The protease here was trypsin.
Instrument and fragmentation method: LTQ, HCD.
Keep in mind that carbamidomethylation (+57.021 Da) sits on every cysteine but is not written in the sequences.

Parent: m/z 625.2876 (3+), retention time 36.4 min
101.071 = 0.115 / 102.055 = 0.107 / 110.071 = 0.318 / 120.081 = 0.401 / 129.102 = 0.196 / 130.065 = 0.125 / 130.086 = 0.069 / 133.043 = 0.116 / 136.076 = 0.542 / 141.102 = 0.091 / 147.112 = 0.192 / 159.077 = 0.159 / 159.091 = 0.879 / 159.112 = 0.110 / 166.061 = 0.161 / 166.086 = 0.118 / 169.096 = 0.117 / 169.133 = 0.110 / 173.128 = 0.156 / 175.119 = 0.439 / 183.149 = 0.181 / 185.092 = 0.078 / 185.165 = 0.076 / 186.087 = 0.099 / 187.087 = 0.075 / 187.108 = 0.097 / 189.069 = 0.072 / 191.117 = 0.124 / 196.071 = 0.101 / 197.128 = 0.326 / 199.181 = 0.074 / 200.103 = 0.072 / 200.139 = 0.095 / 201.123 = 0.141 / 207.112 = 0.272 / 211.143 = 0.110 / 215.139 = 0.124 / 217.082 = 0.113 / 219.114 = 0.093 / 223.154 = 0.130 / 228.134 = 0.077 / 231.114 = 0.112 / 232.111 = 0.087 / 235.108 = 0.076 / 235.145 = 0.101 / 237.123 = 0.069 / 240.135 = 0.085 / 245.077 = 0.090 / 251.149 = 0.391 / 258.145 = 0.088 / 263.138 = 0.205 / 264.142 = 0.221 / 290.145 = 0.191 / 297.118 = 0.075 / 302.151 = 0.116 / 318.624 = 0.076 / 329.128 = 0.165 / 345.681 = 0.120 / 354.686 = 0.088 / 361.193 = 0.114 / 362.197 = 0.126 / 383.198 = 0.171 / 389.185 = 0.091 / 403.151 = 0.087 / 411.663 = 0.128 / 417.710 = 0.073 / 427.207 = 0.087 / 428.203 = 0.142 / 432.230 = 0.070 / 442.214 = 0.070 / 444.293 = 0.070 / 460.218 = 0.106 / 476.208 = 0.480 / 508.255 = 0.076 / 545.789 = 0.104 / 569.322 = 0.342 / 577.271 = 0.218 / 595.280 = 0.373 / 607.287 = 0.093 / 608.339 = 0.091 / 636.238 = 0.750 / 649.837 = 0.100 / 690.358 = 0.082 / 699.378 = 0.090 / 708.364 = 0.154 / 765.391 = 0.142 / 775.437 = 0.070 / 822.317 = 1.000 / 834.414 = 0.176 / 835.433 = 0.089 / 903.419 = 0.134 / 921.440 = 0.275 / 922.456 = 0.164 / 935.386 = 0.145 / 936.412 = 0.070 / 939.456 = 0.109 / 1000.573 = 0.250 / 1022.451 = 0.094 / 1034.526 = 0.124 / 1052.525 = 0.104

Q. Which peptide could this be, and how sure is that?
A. HLEAGSLGSSLWCGEDR
Reliability: 0.99

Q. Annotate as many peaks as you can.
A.
102.055 → imm(E)
110.071 → imm(H)
133.043 → imm(C(cam))
159.091 → imm(W)
173.128 → internal-SL-CO
175.119 → y1
201.123 → internal-SL
217.082 → internal-ED-CO
223.154 → a2
240.135 → internal-GSL-H2O
245.077 → internal-ED
251.149 → b2
258.145 → internal-GSL
290.145 → y2
318.624 → y5²⁺
345.681 → b7-H2O²⁺
354.686 → b7²⁺
383.198 → b8²⁺
403.151 → y6-NH3²⁺
411.663 → y6²⁺
417.710 → b9-H2O²⁺
476.208 → y4
508.255 → b5
577.271 → b6-H2O
595.280 → b6
636.238 → y5
690.358 → b7-H2O
708.364 → b7
765.391 → b8
822.317 → y6
834.414 → b9-H2O
921.440 → b10-H2O
939.456 → b10
1034.526 → b11-H2O
1052.525 → b11